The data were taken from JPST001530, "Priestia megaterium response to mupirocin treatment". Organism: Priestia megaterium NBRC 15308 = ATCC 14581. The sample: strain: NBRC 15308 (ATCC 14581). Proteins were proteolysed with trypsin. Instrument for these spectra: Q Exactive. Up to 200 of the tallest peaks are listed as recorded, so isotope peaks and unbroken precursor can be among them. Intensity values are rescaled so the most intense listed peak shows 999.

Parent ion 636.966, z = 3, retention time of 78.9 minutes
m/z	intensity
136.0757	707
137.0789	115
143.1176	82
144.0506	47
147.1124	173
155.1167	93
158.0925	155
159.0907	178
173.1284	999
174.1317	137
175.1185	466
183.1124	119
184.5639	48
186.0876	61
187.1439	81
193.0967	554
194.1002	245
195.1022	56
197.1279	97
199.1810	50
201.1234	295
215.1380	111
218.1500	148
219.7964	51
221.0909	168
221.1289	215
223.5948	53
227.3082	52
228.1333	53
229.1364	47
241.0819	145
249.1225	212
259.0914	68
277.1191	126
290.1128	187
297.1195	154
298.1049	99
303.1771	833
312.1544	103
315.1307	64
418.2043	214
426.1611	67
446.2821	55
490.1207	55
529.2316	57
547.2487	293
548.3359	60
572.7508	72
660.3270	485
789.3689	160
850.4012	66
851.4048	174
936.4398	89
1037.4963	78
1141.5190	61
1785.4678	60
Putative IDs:
* SLEEGQEVTFEIEDGAR	99%
Chemical formula: C80H125N21O33; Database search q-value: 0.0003; From protein: Cold shock-like protein CspB (cspB_1, A0A109G2Y7); Protein positions: 40-56; Observed mass: 1907.876 Da; Order not fixed by the main ion series: S1-L2, E3-V8, G15-A16
Peaks accounted for: 175.1185 y1 | 303.1771 y3 | 418.2043 y4 | 547.2487 y5 | 660.3270 y6 | 789.3689 y7 | 936.4398 y8 | 1037.4963 y9 | 201.1234 b2 | 158.0925 y1-NH3 | 529.2316 y5-H2O | 183.1124 b2-H2O | 312.1544 b3-H2O | 173.1284 a2 | 186.0876 internal-GQ | 221.1289 internal-TF-CO | 241.0819 internal-EE-H2O | 249.1225 internal-TF | 259.0914 internal-EE | 277.1191 internal-FE | 297.1195 internal-EGQ-H2O | 315.1307 internal-EGQ | 174.1317 a2 13C